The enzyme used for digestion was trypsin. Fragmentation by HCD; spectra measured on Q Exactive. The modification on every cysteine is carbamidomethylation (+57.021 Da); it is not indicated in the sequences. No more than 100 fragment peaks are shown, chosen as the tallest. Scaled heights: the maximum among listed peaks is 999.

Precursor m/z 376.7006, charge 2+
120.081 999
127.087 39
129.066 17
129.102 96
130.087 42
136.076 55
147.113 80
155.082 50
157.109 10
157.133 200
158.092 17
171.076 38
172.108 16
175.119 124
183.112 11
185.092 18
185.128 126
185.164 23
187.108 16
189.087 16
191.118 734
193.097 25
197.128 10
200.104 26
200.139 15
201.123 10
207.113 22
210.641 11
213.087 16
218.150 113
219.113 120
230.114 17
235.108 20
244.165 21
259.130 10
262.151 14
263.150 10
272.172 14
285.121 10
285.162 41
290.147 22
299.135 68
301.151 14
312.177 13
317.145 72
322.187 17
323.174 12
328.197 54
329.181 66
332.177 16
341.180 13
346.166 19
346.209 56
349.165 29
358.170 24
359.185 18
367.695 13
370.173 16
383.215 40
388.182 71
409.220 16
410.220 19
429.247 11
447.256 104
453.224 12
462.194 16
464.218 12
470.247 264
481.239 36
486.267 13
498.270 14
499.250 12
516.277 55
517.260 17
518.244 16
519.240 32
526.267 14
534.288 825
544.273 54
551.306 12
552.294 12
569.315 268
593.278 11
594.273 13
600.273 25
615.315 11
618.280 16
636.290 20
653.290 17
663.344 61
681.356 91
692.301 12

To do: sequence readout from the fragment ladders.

Neutral mass 751.387 Da (precursor m/z 376.7006, 2+).

y series, read from the C-terminus, beginning at water plus a proton (19.018):
y1 147.113: +128.095 = K
y2 218.150: +71.037 = A
y3 346.209: +128.059 = Q
y4 447.256: +101.047 = T
y5 534.288: +87.032 = S
y6 681.356: +147.068 = F
From the end of the y ladder to the whole peptide (MH+): 71.04 = A

The peptide AFSTQAK is the match, with a theoretical mass of 751.386 Da.

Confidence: near certain
Fragment ions: 147.113 -> y1; 218.150 -> y2; 346.209 -> y3; 447.256 -> y4; 534.288 -> y5; 681.356 -> y6; 341.180 -> y6^2+; 219.113 -> b2; 129.102 -> y1-H2O; 130.087 -> y1-NH3; 200.139 -> y2-H2O; 201.123 -> y2-NH3; 328.197 -> y3-H2O; 329.181 -> y3-NH3; 429.247 -> y4-H2O; 516.277 -> y5-H2O; 517.260 -> y5-NH3; 663.344 -> y6-H2O; 332.177 -> y6-H2O^2+; 191.118 -> a2; 367.695 -> parent-H2O^2+; 171.076 -> internal ST-H2O; 172.108 -> internal QA-CO; 189.087 -> internal ST; 200.104 -> internal QA; 207.113 -> internal FS-CO; 230.114 -> internal TQ; 235.108 -> internal FS; 299.135 -> internal STQ-H2O; 301.151 -> internal TQA; 317.145 -> internal STQ; 388.182 -> internal STQA; 120.081 -> imm(F)